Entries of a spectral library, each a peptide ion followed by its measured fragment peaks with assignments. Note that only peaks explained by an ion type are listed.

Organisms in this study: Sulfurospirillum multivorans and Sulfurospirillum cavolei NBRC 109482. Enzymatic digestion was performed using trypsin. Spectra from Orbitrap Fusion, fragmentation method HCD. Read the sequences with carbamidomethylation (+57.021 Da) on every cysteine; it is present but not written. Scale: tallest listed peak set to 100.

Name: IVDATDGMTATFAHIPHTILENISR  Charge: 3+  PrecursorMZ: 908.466
1179.65=100 [y10]
185.16=62 [a2]
1256.12=42 [y23^2]
1055.05=31 [y19^2]
328.19=30 [b3]
1163.09=29 [y21^2]
1112.56=29 [y20^2]
213.16=28 [b2]
961.02=23 [y17^2]
1198.61=14 [y22^2]
910.50=12 [y16^2]
874.98=10 [y15^2]
1292.73=10 [y11]
399.22=9 [b4]
590.33=8 [y10^2]
1247.11=8 [y23-18^2]
945.54=8 [y8]
1429.79=7 [y12]
1026.54=6 [y18^2]
1305.66=6 [y24^2]
731.41=6 [y6]
175.12=6 [y1]
750.92=6 [y13^2]
187.07=5 [internal DA]
120.08=5 [immonium F]
288.12=5 [internal DAT]
110.07=5 [immonium H]
211.14=5 [internal IP]
183.15=5 [internal IP-28]
489.28=5 [y4]
844.49=5 [y7]
270.11=5 [internal DAT-18]
824.45=4 [y14^2]
286.14=4 [internal VDA]
215.14=4 [internal TI]
715.40=4 [y12^2]
1500.83=4 [y13]
201.12=4 [internal IS]
Est. probability: 99%

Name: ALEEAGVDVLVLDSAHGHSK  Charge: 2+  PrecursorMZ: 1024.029
951.46=100 [y9]
1377.71=93 [y13]
1050.53=90 [y10]
1163.62=84 [y11]
838.38=65 [y8]
723.35=62 [y7]
1533.80=55 [y15]
185.13=44 [b2]
571.27=41 [b6]
443.21=38 [b4]
785.37=37 [b8]
1262.69=37 [y12]
670.34=36 [b7]
1015.52=36 [parent-17^2]
565.28=30 [y5]
884.44=30 [b9]
428.23=29 [y4]
314.17=29 [b3]
330.13=27 [internal EEA]
1015.02=26 [parent-18^2]
514.25=25 [b5]
157.13=25 [a2]
259.09=24 [internal EE]
1604.84=19 [y16]
997.52=19 [b10]
802.92=18 [y16^2]
1476.78=17 [y14]
931.97=17 [y18^2]
486.26=17 [a5]
642.35=15 [a7]
867.45=14 [y17^2]
636.32=13 [y6]
234.14=12 [y2]
129.10=11 [y1-18]
652.33=11 [b7-18]
553.26=11 [b6-18]
767.41=11 [y15^2]
1096.59=11 [b11]
543.28=10 [a6]
243.13=10 [internal LE]
343.16=10 [internal AGVD]
312.12=10 [internal EEA-18]
371.20=9 [y3]
866.42=9 [b9-18]
415.22=9 [a4]
933.45=9 [y9-18]
858.44=8 [y17-18^2]
110.07=8 [immonium H]
767.36=8 [b8-18]
922.96=8 [y18-18^2]
794.42=8 [y16-17^2]
Est. probability: 99%

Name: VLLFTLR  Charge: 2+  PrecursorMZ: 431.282
649.40=100 [y5]
185.16=64 [a2]
536.32=47 [y4]
213.16=30 [b2]
762.49=22 [y6]
175.12=15 [y1]
389.25=14 [y3]
120.08=9 [immonium F]
199.18=5 [internal LL-28]
233.16=5 [internal LF-28]
271.18=5 [y2-17]
372.22=5 [y3-17]
362.21=4 [internal LFT]
158.09=3 [y1-17]
215.14=3 [internal TL]
261.16=3 [internal LF]
344.20=3 [internal LFT-18]
519.29=3 [y4-17]
518.31=3 [y4-18]
632.38=3 [y5-17]
288.20=3 [y2]
227.18=2 [internal LL]
631.39=2 [y5-18]
187.14=2 [internal TL-28]
249.12=1 [internal FT]
326.24=1 [b3]
Est. probability: 99%